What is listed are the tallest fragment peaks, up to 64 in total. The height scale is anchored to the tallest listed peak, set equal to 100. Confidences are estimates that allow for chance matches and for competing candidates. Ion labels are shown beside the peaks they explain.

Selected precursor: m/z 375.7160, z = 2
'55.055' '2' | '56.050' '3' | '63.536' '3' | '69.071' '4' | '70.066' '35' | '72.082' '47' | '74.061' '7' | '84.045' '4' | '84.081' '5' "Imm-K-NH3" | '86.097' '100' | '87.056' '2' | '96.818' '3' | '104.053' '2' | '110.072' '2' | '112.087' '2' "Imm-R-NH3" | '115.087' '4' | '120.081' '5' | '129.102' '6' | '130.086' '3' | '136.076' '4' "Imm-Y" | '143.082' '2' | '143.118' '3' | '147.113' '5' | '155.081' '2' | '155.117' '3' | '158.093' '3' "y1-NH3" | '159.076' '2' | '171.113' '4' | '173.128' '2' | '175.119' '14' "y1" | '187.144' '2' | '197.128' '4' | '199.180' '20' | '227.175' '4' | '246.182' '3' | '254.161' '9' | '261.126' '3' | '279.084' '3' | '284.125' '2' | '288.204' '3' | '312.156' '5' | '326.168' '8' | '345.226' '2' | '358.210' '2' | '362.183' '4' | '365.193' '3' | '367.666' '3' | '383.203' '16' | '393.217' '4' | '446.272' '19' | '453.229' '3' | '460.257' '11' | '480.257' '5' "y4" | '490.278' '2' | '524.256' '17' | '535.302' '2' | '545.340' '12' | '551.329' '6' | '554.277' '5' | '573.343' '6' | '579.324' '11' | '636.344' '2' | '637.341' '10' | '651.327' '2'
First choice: KAAAYAR (prob. 0.85)
Formula: C33H55N11O9; Monoisotopic mass: 749.4184 Da; Intensity explained: 7%; Bonds covered: 2 of 6; Order taken from the database: K1-A3, A4-A6

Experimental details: The sample: organism: Synechococcus; treatment: uninfected. Digestion enzyme: trypsin. The instrument was Q Exactive, and the fragmentation method was HCD.